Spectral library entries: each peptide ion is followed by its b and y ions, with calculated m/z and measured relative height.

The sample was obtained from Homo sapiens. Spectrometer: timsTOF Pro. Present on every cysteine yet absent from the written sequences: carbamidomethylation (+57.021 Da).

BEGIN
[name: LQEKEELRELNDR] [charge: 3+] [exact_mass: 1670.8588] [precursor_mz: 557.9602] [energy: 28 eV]
|mass|abundance|Annotation|
|-----|-----|-----|
|242.150|16|b2|
|371.193|8|b3|
|401.712|19|y6++|
|435.732|12|b7++|
|458.254|56|y7++|
|499.287|9|b4|
|513.783|15|b8++|
|517.273|33|y4|
|522.775|3|y8++|
|578.304|16|b9++|
|587.297|39|y9++|
|628.330|11|b5|
|634.846|27|b10++|
|646.315|19|y5|
|651.344|46|y10++|
|715.865|100|y11++|
|749.381|9|b12++|
|757.373|18|b6|
|779.895|25|y12++|
|1044.543|13|y8|
|1155.600|22|b9|
END

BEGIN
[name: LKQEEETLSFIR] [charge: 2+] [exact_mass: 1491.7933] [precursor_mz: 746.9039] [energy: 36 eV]
|mass|abundance|Annotation|
|-----|-----|-----|
|242.186|100|b2|
|370.245|13|b3|
|499.287|48|b4|
|522.303|92|y4|
|628.330|27|b5|
|635.388|80|y5|
|736.435|54|y6|
|757.373|11|b6|
|858.420|82|b7|
|865.478|51|y7|
|971.504|60|b8|
|994.520|48|y8|
|1123.563|29|y9|
|1251.622|22|y10|
END

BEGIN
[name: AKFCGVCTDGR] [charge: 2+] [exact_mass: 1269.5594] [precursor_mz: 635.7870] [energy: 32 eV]
|mass|abundance|Annotation|
|-----|-----|-----|
|175.119|50|y1|
|232.140|57|y2|
|347.167|9|y3|
|347.208|61|b3|
|448.215|39|y4|
|507.238|41|b4|
|608.246|49|y5|
|663.328|52|b6|
|707.314|35|y6|
|764.336|28|y7|
|924.366|41|y8|
|924.407|7|b8|
|1039.434|24|b9|
|1071.435|100|y9|
END

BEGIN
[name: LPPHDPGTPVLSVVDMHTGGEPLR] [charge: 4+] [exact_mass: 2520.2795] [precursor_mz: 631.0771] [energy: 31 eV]
|mass|abundance|Annotation|
|-----|-----|-----|
|288.203|72|y2|
|385.256|62|y3|
|514.298|37|y4|
|556.761|73|y10++|
|606.296|74|y11++|
|628.341|60|y6|
|699.346|89|y13++|
|714.357|46|b7|
|729.389|37|y7|
|755.888|83|y14++|
|815.405|44|b8|
|896.956|100|b17++|
|997.488|38|y9|
|1011.526|11|b10|
|1112.515|52|y10|
|1124.610|26|b11|
END

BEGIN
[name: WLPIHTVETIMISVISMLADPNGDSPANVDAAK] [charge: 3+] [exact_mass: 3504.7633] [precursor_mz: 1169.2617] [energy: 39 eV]
|mass|abundance|Annotation|
|-----|-----|-----|
|404.214|78|y4|
|503.282|82|y5|
|617.325|40|y6|
|628.299|38|y13++|
|785.415|33|y8|
|867.487|93|b15++|
|911.003|88|b16++|
|1033.065|68|b18++|
|1036.502|40|y21++|
|1068.583|75|b19++|
|1126.097|37|b20++|
|1174.623|78|b21++|
|1255.591|70|y13|
|1317.669|100|b24++|
|1370.618|62|y14|
|1409.711|63|b26++|
|1434.781|62|b12|
|1441.655|52|y15|
|1685.780|15|y17|
END

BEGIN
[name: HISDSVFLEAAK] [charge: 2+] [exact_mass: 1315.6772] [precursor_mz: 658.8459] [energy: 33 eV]
|mass|abundance|Annotation|
|-----|-----|-----|
|251.150|59|b2|
|289.187|42|y3|
|338.182|39|b3|
|418.230|76|y4|
|453.209|46|b4|
|531.314|36|y5|
|639.310|41|b6|
|678.382|30|y6|
|777.451|41|y7|
|786.378|24|b7|
|864.483|47|y8|
|899.462|50|b8|
|1028.505|37|b9|
|1066.542|100|y10|
|1099.542|64|b10|
|1179.626|54|y11|
END

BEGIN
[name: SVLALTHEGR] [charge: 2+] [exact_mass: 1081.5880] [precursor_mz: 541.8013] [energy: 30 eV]
|mass|abundance|Annotation|
|-----|-----|-----|
|232.140|44|y2|
|361.183|59|y3|
|371.229|63|b4|
|484.313|45|b5|
|498.242|25|y4|
|599.290|100|y5|
|712.374|94|y6|
|783.411|68|y7|
|896.495|99|y8|
END

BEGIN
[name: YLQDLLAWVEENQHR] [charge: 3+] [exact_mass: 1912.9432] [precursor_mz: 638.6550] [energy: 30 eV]
|mass|abundance|Annotation|
|-----|-----|-----|
|277.155|27|b2|
|405.213|77|b3|
|440.236|11|y3|
|456.220|61|y7++|
|520.240|30|b4|
|549.260|100|y8++|
|554.279|30|y4|
|584.778|75|y9++|
|683.322|21|y5|
|697.862|60|y11++|
|755.376|93|y12++|
|812.365|64|y6|
|819.405|90|y13++|
|911.433|31|y7|
|1003.525|26|b8|
|1097.512|11|y8|
|1168.549|90|y9|
|1281.633|33|y10|
END

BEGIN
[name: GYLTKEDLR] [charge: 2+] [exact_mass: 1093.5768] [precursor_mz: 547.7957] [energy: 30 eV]
|mass|abundance|Annotation|
|-----|-----|-----|
|288.203|100|y2|
|334.176|58|b3|
|403.230|42|y3|
|532.273|67|y4|
|761.415|57|y6|
|807.388|72|b7|
|874.499|78|y7|
END

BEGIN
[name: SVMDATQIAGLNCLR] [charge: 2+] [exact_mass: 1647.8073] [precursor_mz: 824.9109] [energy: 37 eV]
|mass|abundance|Annotation|
|-----|-----|-----|
|288.203|26|y2|
|433.175|20|b4|
|448.234|56|y3|
|504.212|42|b5|
|562.277|100|y4|
|605.260|58|b6|
|675.361|46|y5|
|732.382|53|y6|
|733.319|34|b7|
|803.419|100|y7|
|846.403|37|b8|
|916.503|78|y8|
|917.440|18|b9|
|974.461|6|b10|
|1044.562|28|y9|
|1087.545|21|b11|
|1145.609|54|y10|
|1201.588|6|b12|
|1216.647|31|y11|
|1331.674|13|y12|
|1361.619|14|b13|
|1462.714|21|y13|
|1474.703|12|b14|
END

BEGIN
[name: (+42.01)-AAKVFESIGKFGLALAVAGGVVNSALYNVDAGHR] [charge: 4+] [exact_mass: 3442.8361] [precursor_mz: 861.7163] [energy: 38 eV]
|mass|abundance|Annotation|
|-----|-----|-----|
|384.691|25|y7++|
|388.203|21|b7++|
|412.255|65|b4|
|440.236|46|y4|
|537.303|51|b10++|
|555.263|32|y5|
|558.283|100|y10++|
|654.332|21|y6|
|695.890|39|b13++|
|731.409|25|b14++|
|768.375|24|y7|
|786.400|48|y15++|
|823.469|68|b16++|
|850.429|24|y17++|
|888.483|54|b8|
|899.963|53|y18++|
|931.438|28|y8|
|937.033|27|b19++|
|992.024|52|y20++|
|1015.078|53|b21++|
|1044.522|8|y9|
|1073.599|94|b10|
|1115.559|21|y10|
|1202.591|17|y11|
|1316.634|9|y12|
END